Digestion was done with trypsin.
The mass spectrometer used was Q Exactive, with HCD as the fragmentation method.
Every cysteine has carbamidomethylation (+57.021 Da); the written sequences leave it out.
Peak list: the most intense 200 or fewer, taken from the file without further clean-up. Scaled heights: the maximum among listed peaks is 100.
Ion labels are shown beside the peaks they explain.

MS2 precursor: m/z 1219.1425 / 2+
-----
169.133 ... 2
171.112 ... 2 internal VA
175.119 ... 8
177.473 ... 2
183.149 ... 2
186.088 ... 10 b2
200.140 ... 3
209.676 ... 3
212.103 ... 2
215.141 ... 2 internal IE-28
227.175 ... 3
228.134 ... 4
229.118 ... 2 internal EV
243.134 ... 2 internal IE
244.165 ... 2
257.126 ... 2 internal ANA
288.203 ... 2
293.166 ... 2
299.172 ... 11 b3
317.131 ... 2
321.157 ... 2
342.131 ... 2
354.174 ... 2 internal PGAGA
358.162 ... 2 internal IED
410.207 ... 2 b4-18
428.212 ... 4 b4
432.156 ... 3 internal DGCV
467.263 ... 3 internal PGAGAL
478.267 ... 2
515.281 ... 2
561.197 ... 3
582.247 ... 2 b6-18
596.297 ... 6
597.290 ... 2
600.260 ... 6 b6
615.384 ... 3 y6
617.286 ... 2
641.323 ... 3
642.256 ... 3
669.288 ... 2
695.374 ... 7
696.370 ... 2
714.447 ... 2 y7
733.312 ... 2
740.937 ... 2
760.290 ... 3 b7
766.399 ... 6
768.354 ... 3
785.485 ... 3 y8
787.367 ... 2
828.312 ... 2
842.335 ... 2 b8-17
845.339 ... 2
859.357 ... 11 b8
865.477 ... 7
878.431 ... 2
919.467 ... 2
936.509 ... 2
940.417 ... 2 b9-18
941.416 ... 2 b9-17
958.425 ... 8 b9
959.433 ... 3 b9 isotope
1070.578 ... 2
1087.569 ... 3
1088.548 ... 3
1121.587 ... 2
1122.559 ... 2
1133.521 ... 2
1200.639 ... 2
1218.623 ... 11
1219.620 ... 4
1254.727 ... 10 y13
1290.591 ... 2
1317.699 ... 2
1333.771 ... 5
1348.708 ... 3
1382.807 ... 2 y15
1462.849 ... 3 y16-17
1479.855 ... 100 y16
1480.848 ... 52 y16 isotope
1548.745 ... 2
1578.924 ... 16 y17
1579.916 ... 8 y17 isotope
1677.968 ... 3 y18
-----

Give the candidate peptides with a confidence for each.
NAIEDGCVVPGAGALEVAVANALVK
Probability: 0.99